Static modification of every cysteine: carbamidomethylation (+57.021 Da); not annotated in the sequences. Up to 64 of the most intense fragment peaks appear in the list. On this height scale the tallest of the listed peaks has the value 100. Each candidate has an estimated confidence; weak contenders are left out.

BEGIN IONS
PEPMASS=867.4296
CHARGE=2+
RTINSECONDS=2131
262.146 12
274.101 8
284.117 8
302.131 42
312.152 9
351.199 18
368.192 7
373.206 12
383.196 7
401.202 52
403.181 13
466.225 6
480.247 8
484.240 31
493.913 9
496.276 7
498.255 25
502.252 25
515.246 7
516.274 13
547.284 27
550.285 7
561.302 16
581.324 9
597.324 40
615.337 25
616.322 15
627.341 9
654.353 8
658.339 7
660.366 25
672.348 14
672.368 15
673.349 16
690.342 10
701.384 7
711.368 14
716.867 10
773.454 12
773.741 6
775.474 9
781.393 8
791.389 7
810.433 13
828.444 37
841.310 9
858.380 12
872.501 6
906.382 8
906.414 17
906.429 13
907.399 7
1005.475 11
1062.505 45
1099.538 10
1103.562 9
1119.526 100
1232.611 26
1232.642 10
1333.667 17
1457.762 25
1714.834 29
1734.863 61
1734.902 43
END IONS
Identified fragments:
ion	m/z
y5	561.302
y6	690.342
y7	791.389
y8	906.414
y9	1005.475
y10	1062.505
y11	1119.526
y12	1232.611
y13	1333.667
y14++	716.867
y15++	781.393
b3	302.131
b4	401.202
b5	502.252
b6	615.337
b7	672.348
b9	828.444
y13-H2O++	658.339
b4-H2O	383.196
b5-H2O	484.240
b6-H2O	597.324
b7-H2O	654.353
b8-H2O	711.368
b9-H2O	810.433
a4	373.206
Sequence: TAEVTLGGVDTEALDSR, probability 99%
Modified residues: none
Formula: C71H120N20O30
Calculated mass: 1732.8479 Da
Precursor mass error: -1.9 ppm
Bond coverage: 11 of 16
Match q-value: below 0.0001
Protein's organism: Caulobacter vibrioides
Precursor neutral mass: 1732.845 Da
Probable co-eluting peptide: SGEINGADDVLITEAAR/2 at m/z 865.93, with b3 274.101, y5 547.284, y6 660.366, y7 773.454, y14 1457.762

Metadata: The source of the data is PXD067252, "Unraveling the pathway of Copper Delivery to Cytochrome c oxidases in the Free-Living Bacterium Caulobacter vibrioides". The biological material was derived from Caulobacter vibrioides NA1000. Sample conditions: strain: NA1000; material: whole cells. Protease used: trypsin. These spectra were measured on timsTOF Pro.